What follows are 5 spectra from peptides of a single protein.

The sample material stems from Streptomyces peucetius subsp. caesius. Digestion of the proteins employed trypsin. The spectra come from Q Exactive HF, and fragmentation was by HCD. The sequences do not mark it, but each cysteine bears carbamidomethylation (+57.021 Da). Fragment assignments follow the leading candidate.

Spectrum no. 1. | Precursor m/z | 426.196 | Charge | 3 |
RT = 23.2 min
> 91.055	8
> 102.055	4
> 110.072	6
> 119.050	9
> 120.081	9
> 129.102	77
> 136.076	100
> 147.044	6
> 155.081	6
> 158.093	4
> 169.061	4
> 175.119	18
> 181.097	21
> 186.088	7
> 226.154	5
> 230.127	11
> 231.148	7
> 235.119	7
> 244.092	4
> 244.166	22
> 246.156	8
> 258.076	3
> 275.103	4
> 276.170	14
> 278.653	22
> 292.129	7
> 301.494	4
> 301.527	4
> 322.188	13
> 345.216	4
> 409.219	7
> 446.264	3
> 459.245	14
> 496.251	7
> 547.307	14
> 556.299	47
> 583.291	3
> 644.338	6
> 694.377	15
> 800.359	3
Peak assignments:
mz,ion
175.119,y1
322.188,y2
459.245,y3
230.127,y3^2
556.299,y4
278.653,y4^2
292.129,b2
158.093,y1-NH3
275.103,b2-NH3
186.088,int AN
235.119,int PH
244.092,int NE
102.055,imm E
110.072,imm H
120.081,imm F
136.076,imm Y
Leading candidate: YQANEDPHFR, 99%

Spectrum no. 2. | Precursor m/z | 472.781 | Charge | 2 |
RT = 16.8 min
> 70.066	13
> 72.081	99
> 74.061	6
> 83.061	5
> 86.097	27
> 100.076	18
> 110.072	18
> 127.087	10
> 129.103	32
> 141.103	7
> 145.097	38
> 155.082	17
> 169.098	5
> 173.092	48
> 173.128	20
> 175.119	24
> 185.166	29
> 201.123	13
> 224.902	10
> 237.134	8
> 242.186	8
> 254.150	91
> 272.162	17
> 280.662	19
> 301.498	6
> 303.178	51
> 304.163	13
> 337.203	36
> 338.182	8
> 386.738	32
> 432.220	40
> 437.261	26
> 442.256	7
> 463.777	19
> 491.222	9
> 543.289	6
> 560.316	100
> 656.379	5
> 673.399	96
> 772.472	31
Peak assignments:
mz,ion
175.119,y1
303.178,y2
432.220,y3
560.316,y4
280.662,y4^2
673.399,y5
337.203,y5^2
772.472,y6
386.738,y6^2
437.261,y7^2
173.092,b2
272.162,b3
543.289,y4-NH3
656.379,y5-NH3
155.082,b2-H2O
254.150,b3-H2O
145.097,a2
463.777,prec-H2O^2
173.128,int TV-CO
201.123,int TV
242.186,int IK
72.081,imm V
74.061,imm T
86.097,imm L/I
Leading candidate: ATVIKEQR, 99%

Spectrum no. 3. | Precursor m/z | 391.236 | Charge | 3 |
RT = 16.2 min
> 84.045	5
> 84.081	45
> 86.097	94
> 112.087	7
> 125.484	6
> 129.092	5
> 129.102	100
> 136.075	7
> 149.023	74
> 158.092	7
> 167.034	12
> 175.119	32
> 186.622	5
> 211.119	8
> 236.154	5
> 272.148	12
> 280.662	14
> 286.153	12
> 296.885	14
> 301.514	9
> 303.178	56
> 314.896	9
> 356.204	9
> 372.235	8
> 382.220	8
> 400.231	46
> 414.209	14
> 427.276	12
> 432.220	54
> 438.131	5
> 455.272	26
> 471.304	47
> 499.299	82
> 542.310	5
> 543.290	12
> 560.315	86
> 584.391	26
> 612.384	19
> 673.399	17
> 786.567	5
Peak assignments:
mz,ion
175.119,y1
303.178,y2
432.220,y3
560.315,y4
280.662,y4^2
673.399,y5
400.231,b4
499.299,b5
612.384,b6
158.092,y1-NH3
286.153,y2-NH3
414.209,y3-H2O
542.310,y4-H2O
543.290,y4-NH3
272.148,y4-NH3^2
211.119,b2-NH3
382.220,b4-H2O
372.235,a4
471.304,a5
584.391,a6
84.045,imm E-H2O
84.081,imm K-NH3
86.097,imm L/I
112.087,imm R-NH3
Leading candidate: ARATVIKEQR, 99%

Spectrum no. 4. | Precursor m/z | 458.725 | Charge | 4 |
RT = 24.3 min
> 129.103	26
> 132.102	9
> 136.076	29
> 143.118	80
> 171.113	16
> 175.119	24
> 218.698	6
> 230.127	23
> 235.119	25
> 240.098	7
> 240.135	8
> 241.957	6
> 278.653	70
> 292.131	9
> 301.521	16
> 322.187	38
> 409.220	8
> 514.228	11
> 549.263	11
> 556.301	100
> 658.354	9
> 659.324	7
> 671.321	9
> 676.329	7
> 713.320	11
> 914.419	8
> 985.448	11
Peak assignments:
mz,ion
175.119,y1
322.187,y2
230.127,y3^2
671.321,y5
914.419,y7
985.448,y8
171.113,b2
556.301,b5
278.653,b5^2
143.118,a2
235.119,int PH
292.131,int YQ
549.263,int QEKY
136.076,imm Y
Leading candidate: AVQEKYQANEDPHFR, 99%

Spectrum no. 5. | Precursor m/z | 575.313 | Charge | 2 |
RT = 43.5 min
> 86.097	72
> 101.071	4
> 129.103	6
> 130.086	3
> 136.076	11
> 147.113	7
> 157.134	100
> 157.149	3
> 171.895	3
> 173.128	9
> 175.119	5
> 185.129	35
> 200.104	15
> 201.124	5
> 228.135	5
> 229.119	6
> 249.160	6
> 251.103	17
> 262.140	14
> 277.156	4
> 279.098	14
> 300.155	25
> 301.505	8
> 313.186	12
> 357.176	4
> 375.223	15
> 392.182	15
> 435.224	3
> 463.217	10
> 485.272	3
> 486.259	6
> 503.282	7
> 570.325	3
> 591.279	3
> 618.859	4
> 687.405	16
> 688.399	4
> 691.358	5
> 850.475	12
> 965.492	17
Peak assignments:
mz,ion
147.113,y1
262.140,y2
375.223,y3
503.282,y4
687.405,y6
850.475,y7
965.492,y8
185.129,b2
300.155,b3
463.217,b4
129.103,y1-H2O
130.086,y1-NH3
485.272,y4-H2O
486.259,y4-NH3
157.134,a2
435.224,a4
200.104,int AQ
201.124,int LD-CO
229.119,int LD
249.160,int YI-CO
251.103,int DY-CO
277.156,int YI
279.098,int DY
313.186,int IAQ
357.176,int QID
392.182,int LDY
86.097,imm L/I
101.071,imm Q
136.076,imm Y
Leading candidate: ALDYIAQIDK, 99%

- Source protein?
  Superoxide dismutase, Ni (sodN, A0ABY6IBF2).

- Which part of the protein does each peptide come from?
  AVQEKYQANEDPHFR (37-51), YQANEDPHFR (42-51), ARATVIKEQR (52-61), ATVIKEQR (54-61), ALDYIAQIDK (114-123).

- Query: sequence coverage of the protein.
  27% (35 of 131 residues).